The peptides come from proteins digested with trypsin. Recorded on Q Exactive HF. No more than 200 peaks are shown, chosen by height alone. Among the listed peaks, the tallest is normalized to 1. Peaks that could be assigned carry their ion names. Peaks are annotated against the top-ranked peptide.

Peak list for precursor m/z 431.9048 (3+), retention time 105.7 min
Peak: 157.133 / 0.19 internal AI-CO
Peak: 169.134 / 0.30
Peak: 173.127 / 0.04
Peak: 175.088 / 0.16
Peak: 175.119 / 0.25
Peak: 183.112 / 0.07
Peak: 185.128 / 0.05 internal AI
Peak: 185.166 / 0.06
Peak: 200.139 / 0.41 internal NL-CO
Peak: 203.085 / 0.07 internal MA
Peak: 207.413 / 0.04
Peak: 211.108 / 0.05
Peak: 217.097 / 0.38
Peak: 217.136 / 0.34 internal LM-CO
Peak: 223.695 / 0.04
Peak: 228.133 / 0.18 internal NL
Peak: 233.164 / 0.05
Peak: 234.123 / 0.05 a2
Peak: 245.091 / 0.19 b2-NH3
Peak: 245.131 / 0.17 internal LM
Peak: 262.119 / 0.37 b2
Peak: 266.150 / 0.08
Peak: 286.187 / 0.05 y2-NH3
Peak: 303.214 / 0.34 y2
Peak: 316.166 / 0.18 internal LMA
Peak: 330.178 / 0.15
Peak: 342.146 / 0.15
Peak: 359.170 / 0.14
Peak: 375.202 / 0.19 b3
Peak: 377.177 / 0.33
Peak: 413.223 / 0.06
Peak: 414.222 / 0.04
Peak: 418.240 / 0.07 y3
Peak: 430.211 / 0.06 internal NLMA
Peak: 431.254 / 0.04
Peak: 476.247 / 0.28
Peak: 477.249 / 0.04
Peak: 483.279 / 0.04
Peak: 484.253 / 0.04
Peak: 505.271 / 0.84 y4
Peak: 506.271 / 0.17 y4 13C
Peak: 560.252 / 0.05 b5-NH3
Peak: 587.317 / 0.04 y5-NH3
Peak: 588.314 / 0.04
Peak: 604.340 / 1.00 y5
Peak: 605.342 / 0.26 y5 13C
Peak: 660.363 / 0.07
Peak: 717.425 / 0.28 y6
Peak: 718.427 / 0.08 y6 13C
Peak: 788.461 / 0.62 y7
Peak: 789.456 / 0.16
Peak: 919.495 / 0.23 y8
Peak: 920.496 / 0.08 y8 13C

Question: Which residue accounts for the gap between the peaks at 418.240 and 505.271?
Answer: A difference of 87.031 is observed; it matches serine (S), residue mass 87.032.

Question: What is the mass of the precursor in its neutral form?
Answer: Computed: 1292.693 Da. Method: (m/z − 1.00728) × 3.

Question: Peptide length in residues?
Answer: Number of residues: 11.

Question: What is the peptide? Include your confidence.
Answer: FNLMAIVSDRK - very strong, 99%

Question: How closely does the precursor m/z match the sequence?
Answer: Calc. m/z 431.9043, error +1.1 ppm.

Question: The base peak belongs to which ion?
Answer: You are looking at y5 at m/z 604.340, which corresponds to the last 5 residues (VSDRK), charge 1+.